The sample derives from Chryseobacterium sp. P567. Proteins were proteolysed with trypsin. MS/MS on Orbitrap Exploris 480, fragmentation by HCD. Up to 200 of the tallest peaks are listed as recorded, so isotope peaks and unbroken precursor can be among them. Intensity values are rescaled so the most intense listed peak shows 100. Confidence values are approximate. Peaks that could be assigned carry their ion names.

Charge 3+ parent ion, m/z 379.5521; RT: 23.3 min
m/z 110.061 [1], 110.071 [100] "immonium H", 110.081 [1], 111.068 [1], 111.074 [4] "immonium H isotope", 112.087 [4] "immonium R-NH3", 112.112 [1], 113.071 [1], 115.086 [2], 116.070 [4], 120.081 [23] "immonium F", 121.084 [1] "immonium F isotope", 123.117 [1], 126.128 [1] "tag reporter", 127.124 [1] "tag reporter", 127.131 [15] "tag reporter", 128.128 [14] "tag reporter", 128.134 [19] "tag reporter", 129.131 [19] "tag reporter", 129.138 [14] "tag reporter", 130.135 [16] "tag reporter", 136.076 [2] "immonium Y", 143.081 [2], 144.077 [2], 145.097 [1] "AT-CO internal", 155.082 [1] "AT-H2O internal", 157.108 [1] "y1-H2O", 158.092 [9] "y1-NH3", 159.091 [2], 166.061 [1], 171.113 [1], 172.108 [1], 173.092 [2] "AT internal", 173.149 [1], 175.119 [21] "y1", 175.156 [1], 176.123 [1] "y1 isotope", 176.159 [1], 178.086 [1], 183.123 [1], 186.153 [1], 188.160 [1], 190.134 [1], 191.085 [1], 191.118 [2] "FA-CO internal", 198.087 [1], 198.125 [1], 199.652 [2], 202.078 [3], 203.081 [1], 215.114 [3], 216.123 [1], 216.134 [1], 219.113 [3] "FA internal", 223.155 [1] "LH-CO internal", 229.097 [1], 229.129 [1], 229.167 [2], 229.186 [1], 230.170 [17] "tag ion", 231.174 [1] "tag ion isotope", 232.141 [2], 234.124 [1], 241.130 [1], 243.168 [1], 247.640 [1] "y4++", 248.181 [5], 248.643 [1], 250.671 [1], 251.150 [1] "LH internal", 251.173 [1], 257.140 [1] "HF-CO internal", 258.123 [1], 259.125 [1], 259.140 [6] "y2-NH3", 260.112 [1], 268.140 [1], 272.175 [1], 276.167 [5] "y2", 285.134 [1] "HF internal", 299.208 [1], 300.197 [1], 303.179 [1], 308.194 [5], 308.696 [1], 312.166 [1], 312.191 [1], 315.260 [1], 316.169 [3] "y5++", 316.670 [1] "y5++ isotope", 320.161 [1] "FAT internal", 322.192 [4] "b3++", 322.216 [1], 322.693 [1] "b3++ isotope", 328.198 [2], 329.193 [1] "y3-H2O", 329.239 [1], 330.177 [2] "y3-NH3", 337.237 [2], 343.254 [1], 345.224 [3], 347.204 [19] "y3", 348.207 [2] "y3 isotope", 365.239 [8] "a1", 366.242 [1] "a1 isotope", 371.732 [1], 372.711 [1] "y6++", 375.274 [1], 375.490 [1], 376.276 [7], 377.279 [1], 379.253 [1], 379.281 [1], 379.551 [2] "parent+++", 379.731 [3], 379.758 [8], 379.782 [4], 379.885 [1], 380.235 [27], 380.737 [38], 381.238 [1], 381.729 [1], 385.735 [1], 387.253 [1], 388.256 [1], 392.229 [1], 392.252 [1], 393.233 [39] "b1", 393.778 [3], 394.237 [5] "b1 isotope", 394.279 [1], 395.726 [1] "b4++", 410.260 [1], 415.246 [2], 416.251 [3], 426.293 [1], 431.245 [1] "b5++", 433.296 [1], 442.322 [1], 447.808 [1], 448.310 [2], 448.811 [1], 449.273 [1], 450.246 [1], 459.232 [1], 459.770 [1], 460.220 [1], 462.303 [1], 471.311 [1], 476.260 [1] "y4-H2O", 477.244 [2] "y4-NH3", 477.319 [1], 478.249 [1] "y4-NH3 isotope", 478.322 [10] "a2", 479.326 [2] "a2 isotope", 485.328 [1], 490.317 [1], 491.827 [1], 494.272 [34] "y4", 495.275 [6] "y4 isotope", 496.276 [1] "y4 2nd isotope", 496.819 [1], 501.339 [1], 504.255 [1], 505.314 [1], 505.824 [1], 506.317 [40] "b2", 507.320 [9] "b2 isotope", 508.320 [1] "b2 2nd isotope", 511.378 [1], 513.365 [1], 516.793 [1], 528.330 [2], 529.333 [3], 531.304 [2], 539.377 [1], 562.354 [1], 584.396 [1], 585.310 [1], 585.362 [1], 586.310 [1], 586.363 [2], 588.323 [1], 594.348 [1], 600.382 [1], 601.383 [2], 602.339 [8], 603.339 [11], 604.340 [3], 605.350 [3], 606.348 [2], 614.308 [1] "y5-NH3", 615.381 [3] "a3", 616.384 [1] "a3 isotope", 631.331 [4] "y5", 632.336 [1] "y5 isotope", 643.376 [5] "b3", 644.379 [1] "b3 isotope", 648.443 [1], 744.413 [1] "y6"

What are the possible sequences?
1. (+229.16)-YLHFATR (confident)

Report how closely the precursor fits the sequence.
Since the calculated m/z is 379.5520, the error works out to +0.3 ppm.

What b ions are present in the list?
b1, b2, b3, b4 and b5.